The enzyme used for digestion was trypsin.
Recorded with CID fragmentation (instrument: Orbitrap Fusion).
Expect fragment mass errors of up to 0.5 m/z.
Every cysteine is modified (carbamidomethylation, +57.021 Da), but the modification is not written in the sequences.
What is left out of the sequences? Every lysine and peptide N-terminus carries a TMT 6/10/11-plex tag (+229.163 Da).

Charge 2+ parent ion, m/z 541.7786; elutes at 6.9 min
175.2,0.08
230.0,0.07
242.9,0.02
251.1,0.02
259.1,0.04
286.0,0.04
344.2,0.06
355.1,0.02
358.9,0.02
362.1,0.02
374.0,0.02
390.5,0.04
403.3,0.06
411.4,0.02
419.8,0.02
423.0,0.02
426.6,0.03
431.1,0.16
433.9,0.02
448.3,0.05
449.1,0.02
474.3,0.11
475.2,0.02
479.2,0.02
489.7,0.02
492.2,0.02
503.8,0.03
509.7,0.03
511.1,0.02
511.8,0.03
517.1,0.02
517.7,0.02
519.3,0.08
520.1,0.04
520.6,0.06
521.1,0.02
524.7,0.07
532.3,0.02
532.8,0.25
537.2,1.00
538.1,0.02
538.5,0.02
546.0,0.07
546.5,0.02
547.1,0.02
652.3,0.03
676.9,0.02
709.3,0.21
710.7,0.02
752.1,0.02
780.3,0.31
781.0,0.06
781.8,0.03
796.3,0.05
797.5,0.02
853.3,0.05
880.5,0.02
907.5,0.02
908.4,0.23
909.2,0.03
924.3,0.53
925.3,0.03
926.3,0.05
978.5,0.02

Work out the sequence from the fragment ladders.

Given a precursor m/z of 541.7786 and a charge of 2+, the neutral mass equals 1081.543 Da.

y series, read from the C-terminus, beginning at water plus a proton (19.018):
y1 175.2: +156.2 = R
y(n) 537.2: +362.0 = an unassigned stretch
y(n) 652.3: +115.1 = D
y(n) 796.3: +144.0 = a gap consistent with G + S
From the last y ion to the whole peptide (MH+): 286.2 = G with the terminal +229.16

b series, reading in from the N-terminus, initial value a proton (1.007):
b(n) 344.2: +343.2 = a gap consistent with N, or G + G, after taking off the terminal +229.16
b(n) 431.1: +86.9 = S
b(n) 709.3: +278.2 = a gap consistent with D + Y, or F + M, or M + M(+15.99)
b(n) 780.3: +71.0 = A
b(n) 908.4: +128.1 = Q
MH+ minus water minus the last b ion: 156.1 = R

From b 344.2, y 796.3 and the neutral mass: 56.9 = G
From b 709.3, y 537.2 and the neutral mass: 162.9 = Y

The peptide GGSDYAQR is the match, with a theoretical mass of 1081.536 Da.

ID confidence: almost certain
Ion assignments: 175.2 (y(1)), 259.1 (a(1)), 344.2 (b(2)), 403.3 (a(3)), 431.1 (b(3)), 519.3 (y(4)-H2O), 532.8 (parent-H2O 2+), 537.2 (y(4)), 538.1 (y(4) 13C), 652.3 (y(5)), 709.3 (b(5)), 780.3 (b(6)), 796.3 (y(7)), 797.5 (y(7) 13C), 908.4 (b(7))